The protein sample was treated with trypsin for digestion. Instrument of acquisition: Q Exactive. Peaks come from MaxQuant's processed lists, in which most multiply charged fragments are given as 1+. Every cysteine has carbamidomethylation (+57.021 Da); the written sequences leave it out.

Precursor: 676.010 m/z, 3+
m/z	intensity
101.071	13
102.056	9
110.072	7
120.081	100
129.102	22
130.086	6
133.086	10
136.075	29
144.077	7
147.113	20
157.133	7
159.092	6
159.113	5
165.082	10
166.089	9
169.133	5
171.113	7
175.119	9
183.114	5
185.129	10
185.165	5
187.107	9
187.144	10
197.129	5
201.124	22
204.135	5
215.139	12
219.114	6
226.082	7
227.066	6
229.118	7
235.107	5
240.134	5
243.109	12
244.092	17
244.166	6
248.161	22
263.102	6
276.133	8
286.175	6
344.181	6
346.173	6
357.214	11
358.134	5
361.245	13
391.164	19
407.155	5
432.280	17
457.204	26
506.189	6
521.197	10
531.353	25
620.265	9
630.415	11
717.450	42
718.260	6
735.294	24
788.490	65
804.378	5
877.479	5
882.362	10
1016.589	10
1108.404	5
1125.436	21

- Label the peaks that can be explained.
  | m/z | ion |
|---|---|
| 147.113 | y1 +K |
| 248.161 | y2 +T |
| 361.245 | y3 +L |
| 432.280 | y4 +A |
| 531.353 | y5 +V |
| 630.415 | y6 +V |
| 717.450 | y7 +S |
| 788.490 | y8 +A |
| 1016.589 | y10 +DI |
| 457.204 | b4 |
| 620.265 | b5 +Y |
| 735.294 | b6 +D |
| 882.362 | b7 +F |
| 1125.436 | b9 +QD |
| 129.102 | y1-H2O |
| 130.086 | y1-NH3 |
| 718.260 | b6-NH3 |
| 1108.404 | b9-NH3 |
| 187.107 | a2 |
| 157.133 | internal IA-CO |
| 171.113 | internal VA |
| 185.129 | internal IA |
| 187.144 | internal LT-CO |
| 197.129 | internal LT-H2O |
| 201.124 | internal DI-CO |
| 215.139 | internal LT |
| 229.118 | internal DI |
| 235.107 | internal DF-CO |
| 243.109 | internal NQ |
| 244.092 | internal QD |
| 263.102 | internal DF |
| 276.133 | internal FQ |
| 286.175 | internal SVV |
| 357.214 | internal ASVV |
| 358.134 | internal DNQ |
| 391.164 | internal DFQ |
| 407.155 | internal QYD |
| 506.189 | internal DFQD |
| 521.197 | internal DNQY |
| 101.071 | immonium Q |
| 120.081 | immonium F |
| 136.075 | immonium Y |

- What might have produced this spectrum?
  VDNQYDFQDIASVVALTK - confident, 99%

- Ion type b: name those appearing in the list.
  b4, b5, b6, b7 and b9.

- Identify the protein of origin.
  Synapsin-1 (syn1, B0UXI4), residues 260 to 277.